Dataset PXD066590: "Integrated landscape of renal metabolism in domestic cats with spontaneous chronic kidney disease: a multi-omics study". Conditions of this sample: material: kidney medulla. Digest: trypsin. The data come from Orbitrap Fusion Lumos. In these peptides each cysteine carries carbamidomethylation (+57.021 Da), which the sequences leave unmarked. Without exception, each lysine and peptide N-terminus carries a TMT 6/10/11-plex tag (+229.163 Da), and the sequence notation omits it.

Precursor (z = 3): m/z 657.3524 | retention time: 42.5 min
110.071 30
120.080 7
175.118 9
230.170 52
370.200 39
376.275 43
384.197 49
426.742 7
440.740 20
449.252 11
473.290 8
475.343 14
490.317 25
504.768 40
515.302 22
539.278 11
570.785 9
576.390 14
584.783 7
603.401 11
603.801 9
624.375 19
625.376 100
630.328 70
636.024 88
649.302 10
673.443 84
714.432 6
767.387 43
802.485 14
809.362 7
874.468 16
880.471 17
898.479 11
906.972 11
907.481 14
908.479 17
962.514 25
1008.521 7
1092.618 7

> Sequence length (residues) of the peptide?
The peptide has 13 residues.

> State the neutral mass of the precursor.
1969.035 Da = 3 × (m/z − 1.00728).

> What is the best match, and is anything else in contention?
{"LGDDHLQCEPTVK": 0.99}

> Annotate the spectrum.
376.275  y1
475.343  y2
576.390  y3
673.443  y4
802.485  y5
962.514  y6
515.302  b3
630.328  b4
767.387  b5
384.197  b5(2+)
880.471  b6
440.740  b6(2+)
1008.521  b7
504.768  b7(2+)
584.783  b8(2+)
649.302  b9(2+)
110.071  H immonium
230.170  whole tag